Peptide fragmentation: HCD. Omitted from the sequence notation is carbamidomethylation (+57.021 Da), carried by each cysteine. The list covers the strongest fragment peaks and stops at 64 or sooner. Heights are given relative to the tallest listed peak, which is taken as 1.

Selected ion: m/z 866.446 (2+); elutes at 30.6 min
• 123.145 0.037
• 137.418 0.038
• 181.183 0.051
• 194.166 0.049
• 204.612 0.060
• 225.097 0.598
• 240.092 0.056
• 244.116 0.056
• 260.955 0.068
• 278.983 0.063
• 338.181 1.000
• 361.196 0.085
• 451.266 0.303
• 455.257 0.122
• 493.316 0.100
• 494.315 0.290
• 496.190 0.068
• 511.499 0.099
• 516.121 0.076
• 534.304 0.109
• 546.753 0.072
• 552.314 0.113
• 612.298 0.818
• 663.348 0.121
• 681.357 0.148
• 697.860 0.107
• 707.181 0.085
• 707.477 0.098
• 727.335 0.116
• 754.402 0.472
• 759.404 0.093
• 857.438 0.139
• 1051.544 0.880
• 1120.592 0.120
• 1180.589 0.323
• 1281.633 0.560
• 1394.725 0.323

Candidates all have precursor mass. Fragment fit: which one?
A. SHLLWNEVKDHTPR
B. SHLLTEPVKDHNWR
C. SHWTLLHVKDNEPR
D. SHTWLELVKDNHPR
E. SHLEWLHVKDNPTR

B: SHLLTEPVKDHNWR.

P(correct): 99%
Fragment assignments: 338.18 -> b3 | 1051.54 -> y8 | 612.30 -> y4 | 225.10 -> b2 | 1281.63 -> y10 | 754.40 -> y12++ | 1394.73 -> y11 | 1180.59 -> y9 | 451.27 -> b4 | 681.36 -> b6 | 857.44 -> precursor-H2O++ | 663.35 -> b6-H2O | 1120.59 -> b10 | 727.34 -> y5 | 552.31 -> b5 | 534.30 -> b5-H2O | 697.86 -> y11++ | 361.20 -> y2